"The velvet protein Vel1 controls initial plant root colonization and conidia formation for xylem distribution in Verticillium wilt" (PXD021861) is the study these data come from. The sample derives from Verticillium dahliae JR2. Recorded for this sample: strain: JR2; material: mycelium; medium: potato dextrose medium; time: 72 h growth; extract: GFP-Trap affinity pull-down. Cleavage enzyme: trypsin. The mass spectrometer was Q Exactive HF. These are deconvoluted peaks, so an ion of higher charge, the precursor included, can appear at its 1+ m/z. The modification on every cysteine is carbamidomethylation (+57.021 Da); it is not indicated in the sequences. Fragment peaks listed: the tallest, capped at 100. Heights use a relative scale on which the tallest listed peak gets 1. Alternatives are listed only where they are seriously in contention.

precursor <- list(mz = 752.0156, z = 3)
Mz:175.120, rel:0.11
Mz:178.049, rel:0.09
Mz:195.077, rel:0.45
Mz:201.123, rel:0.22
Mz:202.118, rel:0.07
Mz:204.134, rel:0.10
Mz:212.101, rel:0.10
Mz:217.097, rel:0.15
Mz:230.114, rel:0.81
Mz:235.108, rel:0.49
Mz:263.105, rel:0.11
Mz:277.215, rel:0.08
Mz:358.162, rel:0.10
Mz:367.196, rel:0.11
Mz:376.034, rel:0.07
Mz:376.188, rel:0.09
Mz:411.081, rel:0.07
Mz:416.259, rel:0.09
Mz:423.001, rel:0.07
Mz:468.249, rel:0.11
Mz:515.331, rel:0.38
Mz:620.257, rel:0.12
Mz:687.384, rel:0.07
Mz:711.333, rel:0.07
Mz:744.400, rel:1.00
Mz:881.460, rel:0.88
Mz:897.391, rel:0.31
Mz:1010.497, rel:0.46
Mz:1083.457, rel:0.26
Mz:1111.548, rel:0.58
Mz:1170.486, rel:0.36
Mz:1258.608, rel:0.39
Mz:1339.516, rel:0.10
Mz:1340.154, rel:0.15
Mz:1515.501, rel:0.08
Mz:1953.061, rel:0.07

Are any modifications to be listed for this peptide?
No modifications to list.

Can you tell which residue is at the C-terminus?
Arginine, R.

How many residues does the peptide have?
The peptide has 20 residues.

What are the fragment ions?
- 175.120: y1+
- 416.259: y4+
- 515.331: y5+
- 687.384: y7+
- 744.400: y8+
- 881.460: y9+
- 1010.497: y10+
- 1111.548: y11+
- 1258.608: y12+
- 230.114: b2+
- 212.101: b2-H2O+
- 202.118: a2+
- 235.108: internal FD-CO
- 263.105: internal FD
- 358.162: internal DLE
- 376.188: internal FDL

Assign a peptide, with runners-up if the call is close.
TQFDLEDFFTEHGGDVAAVR (prob. 99%)